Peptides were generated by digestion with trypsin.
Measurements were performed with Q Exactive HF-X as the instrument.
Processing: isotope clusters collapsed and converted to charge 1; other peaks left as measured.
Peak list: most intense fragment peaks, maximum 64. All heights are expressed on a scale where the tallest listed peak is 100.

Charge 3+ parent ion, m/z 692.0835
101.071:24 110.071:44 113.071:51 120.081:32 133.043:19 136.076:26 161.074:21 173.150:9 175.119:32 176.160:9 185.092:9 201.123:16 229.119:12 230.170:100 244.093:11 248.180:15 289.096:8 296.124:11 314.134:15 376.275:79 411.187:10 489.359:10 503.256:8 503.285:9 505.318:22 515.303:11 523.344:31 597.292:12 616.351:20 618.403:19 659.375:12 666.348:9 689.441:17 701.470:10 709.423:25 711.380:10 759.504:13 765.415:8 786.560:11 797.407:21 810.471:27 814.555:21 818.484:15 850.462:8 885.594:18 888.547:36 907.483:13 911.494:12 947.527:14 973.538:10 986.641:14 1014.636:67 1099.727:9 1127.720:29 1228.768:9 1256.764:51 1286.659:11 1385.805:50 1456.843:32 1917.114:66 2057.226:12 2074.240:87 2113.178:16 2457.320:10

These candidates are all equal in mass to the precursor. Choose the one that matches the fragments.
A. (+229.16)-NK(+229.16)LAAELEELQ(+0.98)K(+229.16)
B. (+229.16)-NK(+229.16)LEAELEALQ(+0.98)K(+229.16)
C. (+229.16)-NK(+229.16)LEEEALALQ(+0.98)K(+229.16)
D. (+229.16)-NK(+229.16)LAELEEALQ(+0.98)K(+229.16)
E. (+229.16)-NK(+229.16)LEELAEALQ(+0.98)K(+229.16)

It is D, (+229.16)-NK(+229.16)LAELEEALQ(+0.98)K(+229.16). The b and y ion matches total 7 for A, 11 for B, 8 for C, 14 for D and 10 for E.

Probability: 99%
Fragment matches:
| m/z | ion |
|---|---|
| 230.170 | cleaved tag |
| 2074.240 | prec |
| 376.275 | y1 |
| 1014.636 | b5 |
| 1256.764 | b7 |
| 1385.805 | b8 |
| 1456.843 | b9 |
| 1127.720 | b6 |
| 505.318 | y2 |
| 814.555 | b3 |
| 618.403 | y3 |
| 885.594 | b4 |
| 689.441 | y4 |
| 818.484 | y5 |
| 947.527 | y6 |
| 986.641 | a5 |
| 786.560 | a3 |
| 701.470 | b2 |
| 1228.768 | a7 |
| 1099.727 | a6 |